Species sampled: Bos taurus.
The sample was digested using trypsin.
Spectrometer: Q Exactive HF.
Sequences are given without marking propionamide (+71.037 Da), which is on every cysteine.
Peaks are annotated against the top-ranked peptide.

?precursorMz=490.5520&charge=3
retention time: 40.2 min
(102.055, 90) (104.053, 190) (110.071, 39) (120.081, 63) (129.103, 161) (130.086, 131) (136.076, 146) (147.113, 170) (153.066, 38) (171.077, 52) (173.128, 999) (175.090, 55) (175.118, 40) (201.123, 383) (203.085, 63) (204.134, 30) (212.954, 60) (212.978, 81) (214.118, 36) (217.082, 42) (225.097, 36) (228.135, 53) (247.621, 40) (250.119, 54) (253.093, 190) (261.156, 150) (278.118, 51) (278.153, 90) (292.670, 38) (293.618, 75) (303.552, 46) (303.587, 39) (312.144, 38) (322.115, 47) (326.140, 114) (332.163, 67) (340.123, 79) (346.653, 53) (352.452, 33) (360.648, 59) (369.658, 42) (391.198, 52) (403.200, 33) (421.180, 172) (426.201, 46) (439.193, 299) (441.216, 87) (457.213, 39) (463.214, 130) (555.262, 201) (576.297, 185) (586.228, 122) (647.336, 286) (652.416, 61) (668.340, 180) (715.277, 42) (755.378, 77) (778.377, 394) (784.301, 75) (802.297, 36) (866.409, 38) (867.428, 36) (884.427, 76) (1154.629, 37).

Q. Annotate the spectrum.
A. b4 at 439.193; y4 at 555.262; b2 at 253.093; immonium M at 104.053; y5 at 668.340; b4-18 at 421.180; y1 at 147.113; y1-18 at 129.103; immonium Y at 136.076; y1-17 at 130.086; b5 at 586.228; immonium E at 102.055; y2 at 278.153; y3 at 441.216; b3 at 340.123; y6 at 755.378; y7 at 884.427; b7-18 at 784.301; b5(2+) at 293.618; int. LNY at 391.198; b3-18 at 322.115; b6 at 715.277; immonium H at 110.071; y7-18 at 866.409; b7 at 802.297; a2 at 225.097

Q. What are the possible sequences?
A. DHSVM[+15.9949]ESLNYMK 99%
Probable second peptide in the scan: SIMALSDGGK [z=2] - b2 at 201.123; y2 at 204.134; y3 at 261.156; b3 at 332.163; b4 at 403.200; y5 at 463.214; y6 at 576.297; y7 at 647.336; y8 at 778.377